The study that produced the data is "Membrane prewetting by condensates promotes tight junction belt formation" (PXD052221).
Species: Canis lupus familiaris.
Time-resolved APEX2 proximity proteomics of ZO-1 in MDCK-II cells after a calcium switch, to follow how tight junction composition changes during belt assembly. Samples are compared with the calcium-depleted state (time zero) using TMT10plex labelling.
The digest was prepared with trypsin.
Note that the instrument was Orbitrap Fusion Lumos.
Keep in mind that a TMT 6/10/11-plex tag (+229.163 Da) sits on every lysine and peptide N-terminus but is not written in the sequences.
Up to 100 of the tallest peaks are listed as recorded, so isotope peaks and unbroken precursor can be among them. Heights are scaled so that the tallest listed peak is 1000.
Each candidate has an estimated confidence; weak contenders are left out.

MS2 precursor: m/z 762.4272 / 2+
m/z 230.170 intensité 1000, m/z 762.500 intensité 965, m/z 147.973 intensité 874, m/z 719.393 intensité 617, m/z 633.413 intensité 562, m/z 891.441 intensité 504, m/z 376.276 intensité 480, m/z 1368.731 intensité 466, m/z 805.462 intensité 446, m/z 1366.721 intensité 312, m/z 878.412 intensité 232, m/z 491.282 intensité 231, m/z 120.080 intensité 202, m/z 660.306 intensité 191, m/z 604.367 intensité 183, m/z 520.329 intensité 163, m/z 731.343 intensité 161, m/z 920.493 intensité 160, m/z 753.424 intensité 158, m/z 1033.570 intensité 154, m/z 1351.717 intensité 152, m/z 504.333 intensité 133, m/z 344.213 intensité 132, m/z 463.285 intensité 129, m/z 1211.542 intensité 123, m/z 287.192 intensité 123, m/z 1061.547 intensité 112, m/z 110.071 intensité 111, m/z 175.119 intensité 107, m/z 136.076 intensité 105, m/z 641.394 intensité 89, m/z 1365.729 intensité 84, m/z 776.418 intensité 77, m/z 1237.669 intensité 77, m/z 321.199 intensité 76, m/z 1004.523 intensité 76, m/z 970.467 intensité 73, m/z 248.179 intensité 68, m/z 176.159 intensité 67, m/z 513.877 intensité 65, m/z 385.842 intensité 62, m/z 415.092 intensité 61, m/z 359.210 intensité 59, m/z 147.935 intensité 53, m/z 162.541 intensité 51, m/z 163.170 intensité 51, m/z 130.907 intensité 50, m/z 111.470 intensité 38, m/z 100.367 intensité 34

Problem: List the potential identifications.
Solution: GGFLDGDLGSK (very strong)

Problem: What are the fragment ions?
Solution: 120.080 Imm-F, 230.170 tag ion, 287.192 b1, 344.213 b2, 376.276 y1, 463.285 a3, 491.282 b3, 520.329 y3, 604.367 b4, 633.413 y4, 719.393 b5, 753.424 prec-H2O^2, 776.418 b6, 805.462 y6, 891.441 b7, 920.493 y7, 1004.523 b8, 1033.570 y8, 1061.547 b9, 1237.669 y10

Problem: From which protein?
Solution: CREB regulated transcription coactivator 2 (CRTC2, A0A8I3NQ79), residues 202 to 212.

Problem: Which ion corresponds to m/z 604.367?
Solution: At m/z 604.367: b4, corresponding to the first 4 residues (GGFL), charge 1+.

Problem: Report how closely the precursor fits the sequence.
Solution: We calculate m/z 762.4271, so the error is +0.1 ppm.